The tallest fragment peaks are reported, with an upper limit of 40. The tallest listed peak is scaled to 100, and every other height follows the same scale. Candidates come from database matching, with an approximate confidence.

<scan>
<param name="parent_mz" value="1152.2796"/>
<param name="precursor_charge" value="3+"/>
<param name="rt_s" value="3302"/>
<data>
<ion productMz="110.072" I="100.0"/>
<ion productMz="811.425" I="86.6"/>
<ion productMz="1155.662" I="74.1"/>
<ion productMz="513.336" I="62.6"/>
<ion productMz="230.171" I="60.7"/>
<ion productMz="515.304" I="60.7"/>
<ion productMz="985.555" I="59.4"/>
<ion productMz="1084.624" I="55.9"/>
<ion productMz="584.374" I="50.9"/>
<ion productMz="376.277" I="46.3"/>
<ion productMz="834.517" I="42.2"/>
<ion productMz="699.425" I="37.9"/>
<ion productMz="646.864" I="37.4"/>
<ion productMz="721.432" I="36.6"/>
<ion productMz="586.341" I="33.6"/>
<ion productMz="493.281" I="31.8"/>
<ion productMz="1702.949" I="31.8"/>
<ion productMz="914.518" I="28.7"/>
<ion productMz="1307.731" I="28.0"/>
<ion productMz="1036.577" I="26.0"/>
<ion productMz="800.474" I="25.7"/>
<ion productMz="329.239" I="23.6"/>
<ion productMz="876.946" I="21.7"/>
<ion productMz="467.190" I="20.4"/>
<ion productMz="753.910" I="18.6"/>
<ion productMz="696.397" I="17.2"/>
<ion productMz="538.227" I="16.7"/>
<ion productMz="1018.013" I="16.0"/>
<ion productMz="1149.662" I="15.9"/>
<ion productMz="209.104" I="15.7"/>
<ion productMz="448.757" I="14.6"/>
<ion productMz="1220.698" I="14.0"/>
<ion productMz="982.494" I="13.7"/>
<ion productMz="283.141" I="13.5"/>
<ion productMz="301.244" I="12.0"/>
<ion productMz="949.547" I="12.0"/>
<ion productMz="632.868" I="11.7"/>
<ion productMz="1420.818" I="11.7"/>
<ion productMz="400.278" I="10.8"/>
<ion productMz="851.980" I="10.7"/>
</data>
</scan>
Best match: (+229.16)-VADALTNAVAHVDDMPNALSALSDLHAHK(+229.16) [high, 99%]
Modified residues: a TMT 6/10/11-plex tag on the N-terminus and a TMT 6/10/11-plex tag on K29 | Monoisotopic mass: 3453.8080 Da | Precursor mass error: +2.6 ppm | Matched intensity: 94% | Source protein: Hemoglobin subunit alpha (HBA1, P69905) | Species: Homo sapiens | Neutral mass: 3453.817 Da
Interpreted peaks: y1 +K(+229.16) 376.277, y2 +H 513.336, y3 +A 584.374, y4 +H 721.432, y5 +L 834.517, y6 +D 949.547, y7 +S 1036.577, y8 +L 1149.662, y9 +A 1220.698, y10 +S 1307.731, y11 +L 1420.818, y14 +PNA 1702.949, y14++ 851.980, b1 +(+229.16)-V 329.239, b2 +A 400.278, b3 +D 515.304, b4 +A 586.341, b5 +L 699.425, b6 +T 800.474, b7 +N 914.518, b8 +A 985.555, b9 +V 1084.624, b10 +A 1155.662, b11++ +H 646.864, b12++ +V 696.397, b13++ +D 753.910, b14++ +D 811.425, b15++ +M 876.946, b17++ +PN 982.494, b18++ +A 1018.013, a1 301.244, internal AH 209.104, internal PNA 283.141, internal HVDD 467.190, imm H 110.072, whole tag 230.171

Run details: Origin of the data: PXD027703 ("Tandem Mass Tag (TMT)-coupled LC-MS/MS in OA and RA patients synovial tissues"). The sample was prepared from Homo sapiens. The sample: run type: fraction series; material: synovial tissue; mixed groups: rheumatoid arthritis pools and osteoarthritis pools; extract: high pH reversed-phase peptide fraction. Enzyme: trypsin. Data were collected with HCD fragmentation on Q Exactive.